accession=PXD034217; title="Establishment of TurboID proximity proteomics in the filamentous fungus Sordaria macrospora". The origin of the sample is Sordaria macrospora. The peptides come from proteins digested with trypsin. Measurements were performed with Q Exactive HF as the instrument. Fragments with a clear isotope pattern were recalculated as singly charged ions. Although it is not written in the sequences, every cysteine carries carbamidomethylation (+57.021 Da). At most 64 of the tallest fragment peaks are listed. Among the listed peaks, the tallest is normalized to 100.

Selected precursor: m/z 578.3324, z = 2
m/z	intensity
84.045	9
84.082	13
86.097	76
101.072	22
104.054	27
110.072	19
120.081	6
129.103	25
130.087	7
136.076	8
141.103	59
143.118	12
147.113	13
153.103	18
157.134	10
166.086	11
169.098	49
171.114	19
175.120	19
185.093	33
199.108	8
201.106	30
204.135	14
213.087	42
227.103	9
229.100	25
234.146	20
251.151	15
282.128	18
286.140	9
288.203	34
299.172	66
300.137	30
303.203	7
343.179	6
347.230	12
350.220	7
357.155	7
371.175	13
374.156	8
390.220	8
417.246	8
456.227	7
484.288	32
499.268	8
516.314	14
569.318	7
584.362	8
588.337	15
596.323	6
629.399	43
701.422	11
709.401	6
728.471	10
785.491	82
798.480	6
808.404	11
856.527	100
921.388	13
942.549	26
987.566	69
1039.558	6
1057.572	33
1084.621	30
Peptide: APMAGVLVELR (confidence 99%)
Calculated monoisotopic mass: 1154.6482 Da
Precursor error: +1.8 ppm
Share of listed intensity explained: 54%
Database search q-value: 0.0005
Species: Sordaria macrospora
Observed mass: 1154.650 Da
Peptide ends: one end was not made by the enzyme
Residues the ladder does not order: none
Labelled peaks: 175.120 = y1 | 288.203 = y2 | 417.246 = y3 | 516.314 = y4 | 629.399 = y5 | 728.471 = y6 | 785.491 = y7 | 856.527 = y8 | 987.566 = y9 | 1084.621 = y10 | 169.098 = b2 | 300.137 = b3 | 371.175 = b4 | 282.128 = b3-H2O | 141.103 = a2 | 343.179 = a4 | 201.106 = int PM-CO | 229.100 = int PM | 456.227 = int PMAGV | 84.045 = imm(E-H2O) | 86.097 = imm(L/I) | 104.054 = imm(M)